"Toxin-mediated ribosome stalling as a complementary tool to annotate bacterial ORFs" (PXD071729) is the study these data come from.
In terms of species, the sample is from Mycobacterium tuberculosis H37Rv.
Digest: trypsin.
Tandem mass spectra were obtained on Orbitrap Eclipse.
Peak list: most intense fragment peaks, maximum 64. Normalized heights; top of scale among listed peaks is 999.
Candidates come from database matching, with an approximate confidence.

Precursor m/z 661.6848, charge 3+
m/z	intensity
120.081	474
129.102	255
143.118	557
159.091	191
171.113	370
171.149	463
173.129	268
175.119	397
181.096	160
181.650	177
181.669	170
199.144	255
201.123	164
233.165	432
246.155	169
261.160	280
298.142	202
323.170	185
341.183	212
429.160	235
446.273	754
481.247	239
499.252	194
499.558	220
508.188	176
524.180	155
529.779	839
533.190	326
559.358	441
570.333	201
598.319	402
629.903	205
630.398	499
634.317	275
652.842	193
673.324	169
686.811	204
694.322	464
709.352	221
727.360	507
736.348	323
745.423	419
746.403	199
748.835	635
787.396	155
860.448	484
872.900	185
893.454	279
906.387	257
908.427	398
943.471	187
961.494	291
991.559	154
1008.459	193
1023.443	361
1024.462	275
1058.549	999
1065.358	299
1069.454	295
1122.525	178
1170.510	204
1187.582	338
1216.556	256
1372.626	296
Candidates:
#1 VVPGSVTGVEPTDDALSLAR, probability 0.99
Formula: C85H143N23O31
Monoisotopic mass: 1982.0320 Da
Precursor mass error: +0.3 ppm
Matched intensity: 36%
Backbone bonds with an ion: 11 of 19
From protein: Methyltransferase domain-containing protein (Rv0839, I6X9X6)
Residues: 61-80
Organism: Mycobacterium tuberculosis
Labelled peaks: 171.149 is a2, 175.119 is y1, 199.144 is b2, 246.155 is y2, 341.183 is int(VPGS), 429.160 is int(PTDD), 446.273 is y4, 481.247 is y9^2, 499.252 is int(PGSVTG), 529.779 is y10^2, 559.358 is y5, 630.398 is y6, 745.423 is y7, 860.448 is y8, 961.494 is y9, 1058.549 is y10, 1187.582 is y11